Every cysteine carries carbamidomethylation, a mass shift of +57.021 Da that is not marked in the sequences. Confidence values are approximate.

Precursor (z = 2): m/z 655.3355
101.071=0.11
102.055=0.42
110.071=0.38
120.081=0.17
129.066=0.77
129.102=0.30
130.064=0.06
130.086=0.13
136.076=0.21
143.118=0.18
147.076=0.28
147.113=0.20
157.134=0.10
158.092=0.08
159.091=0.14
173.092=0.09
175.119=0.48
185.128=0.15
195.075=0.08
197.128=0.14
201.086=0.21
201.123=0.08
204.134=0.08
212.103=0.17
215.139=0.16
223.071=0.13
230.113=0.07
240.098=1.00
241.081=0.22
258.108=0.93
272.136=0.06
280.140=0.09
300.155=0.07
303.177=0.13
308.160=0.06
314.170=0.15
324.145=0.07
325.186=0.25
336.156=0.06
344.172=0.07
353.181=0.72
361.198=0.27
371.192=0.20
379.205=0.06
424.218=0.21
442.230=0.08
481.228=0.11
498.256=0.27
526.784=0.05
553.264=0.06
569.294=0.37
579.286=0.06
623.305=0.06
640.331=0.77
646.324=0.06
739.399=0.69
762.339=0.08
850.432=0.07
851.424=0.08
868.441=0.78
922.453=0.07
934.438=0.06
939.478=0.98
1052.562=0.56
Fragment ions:
  240.098 b2-H2O
  939.478 y8
  258.108 b2
  868.441 y7
  640.331 y5
  353.181 b3-H2O
  739.399 y6
  1052.562 y9
  175.119 y1
  102.055 a1
  110.071 immonium H
  569.294 y4
  361.198 y2
  498.256 y3
  241.081 b2-NH3
  201.086 AE internal
  424.218 b4-H2O
  371.192 b3
  185.128 LA internal
  314.170 LAE internal
  159.091 immonium W
  101.071 immonium Q
  481.228 y3-NH3
  157.134 LA-CO internal
  280.140 AAH internal
  173.092 AE-CO internal
  158.092 y1-NH3
  442.230 b4
  300.155 AEV internal
  850.432 y7-H2O
  344.172 y2-NH3
  922.453 y8-NH3
  324.145 HW internal
  230.113 a2
  553.264 b5-H2O
  623.305 y5-NH3
  646.324 precursor-H2O^2
  379.205 VAAH internal
  526.784 y9^2
First choice: EQLAEVAAHWR (99%)
Mods: none
Chemical formula: C58H88N18O17
Mass error: -0.8 ppm
Bonds covered: 9 of 10
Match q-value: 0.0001
Protein match: Low specificity L-threonine aldolase (ltaE, P58319)
Location: 318-328
Taxon: Escherichia coli

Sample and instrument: This one is from Escherichia coli. Peptides were produced with trypsin as the protease. Recorded with HCD fragmentation (instrument: Q Exactive).